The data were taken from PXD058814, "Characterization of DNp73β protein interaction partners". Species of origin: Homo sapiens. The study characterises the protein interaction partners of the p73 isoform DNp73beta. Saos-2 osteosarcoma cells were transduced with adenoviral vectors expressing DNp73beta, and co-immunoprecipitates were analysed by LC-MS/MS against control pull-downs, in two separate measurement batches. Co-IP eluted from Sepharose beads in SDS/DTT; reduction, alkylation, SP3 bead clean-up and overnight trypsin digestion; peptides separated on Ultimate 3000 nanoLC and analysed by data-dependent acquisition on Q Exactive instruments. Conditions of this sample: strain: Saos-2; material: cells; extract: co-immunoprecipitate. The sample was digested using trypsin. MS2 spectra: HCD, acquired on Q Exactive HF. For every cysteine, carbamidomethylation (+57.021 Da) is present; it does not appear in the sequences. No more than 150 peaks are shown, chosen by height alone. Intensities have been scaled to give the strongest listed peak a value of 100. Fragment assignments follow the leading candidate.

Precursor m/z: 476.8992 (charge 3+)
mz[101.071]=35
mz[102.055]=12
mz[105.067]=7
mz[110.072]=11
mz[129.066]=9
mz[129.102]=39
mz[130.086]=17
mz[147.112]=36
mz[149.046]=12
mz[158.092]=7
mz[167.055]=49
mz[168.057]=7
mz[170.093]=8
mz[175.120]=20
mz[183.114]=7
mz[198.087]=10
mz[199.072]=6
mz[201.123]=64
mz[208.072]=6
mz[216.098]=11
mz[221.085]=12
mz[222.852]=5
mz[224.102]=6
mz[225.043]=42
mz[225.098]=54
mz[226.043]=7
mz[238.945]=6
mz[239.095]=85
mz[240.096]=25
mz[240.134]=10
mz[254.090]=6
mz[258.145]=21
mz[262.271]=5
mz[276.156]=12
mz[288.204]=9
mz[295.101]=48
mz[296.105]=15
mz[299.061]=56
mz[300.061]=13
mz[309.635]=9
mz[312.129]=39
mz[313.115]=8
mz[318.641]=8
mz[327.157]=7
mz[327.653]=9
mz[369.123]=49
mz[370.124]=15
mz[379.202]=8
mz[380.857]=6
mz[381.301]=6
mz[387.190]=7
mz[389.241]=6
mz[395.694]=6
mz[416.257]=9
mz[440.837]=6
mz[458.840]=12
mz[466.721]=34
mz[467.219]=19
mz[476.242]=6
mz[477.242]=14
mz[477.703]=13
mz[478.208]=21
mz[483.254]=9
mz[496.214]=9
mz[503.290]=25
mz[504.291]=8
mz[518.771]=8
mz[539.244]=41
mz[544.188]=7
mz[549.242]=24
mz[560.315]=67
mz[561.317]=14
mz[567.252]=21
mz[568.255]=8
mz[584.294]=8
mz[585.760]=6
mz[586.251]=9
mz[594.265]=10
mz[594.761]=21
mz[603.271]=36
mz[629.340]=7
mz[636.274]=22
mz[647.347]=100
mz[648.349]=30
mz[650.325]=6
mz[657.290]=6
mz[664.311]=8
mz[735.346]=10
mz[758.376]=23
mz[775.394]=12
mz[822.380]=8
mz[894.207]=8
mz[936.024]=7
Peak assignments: 175.120: y1, 288.204: y2, 416.257: y3, 503.290: y4, 560.315: y5, 647.347: y6, 775.394: y7, 225.098: b2, 312.129: b3, 496.214: b5, 567.252: b6, 158.092: y1-NH3, 629.340: y6-H2O, 758.376: y7-NH3, 379.202: y7-H2O(2+), 549.242: b6-H2O, 636.274: b7-H2O, 318.641: b7-H2O(2+), 101.071: immonium Q, 110.072: immonium H, 504.291: y4 isotope, 561.317: y5 isotope, 568.255: b6 isotope, 648.349: y6 isotope
Peptide candidates:
#1 SHSPSASQSGSQLR - 0.99
Chemical formula: C56H93N21O23
Precursor mass error: +0.3 ppm
Backbone bonds with an ion: 11 of 13
Protein: LIM domain only protein 7 (LMO7, Q8WWI1)
Taxon: Homo sapiens
Observed mass: 1427.676 Da
Order not fixed by the main ion series: S1-H2, P4-S5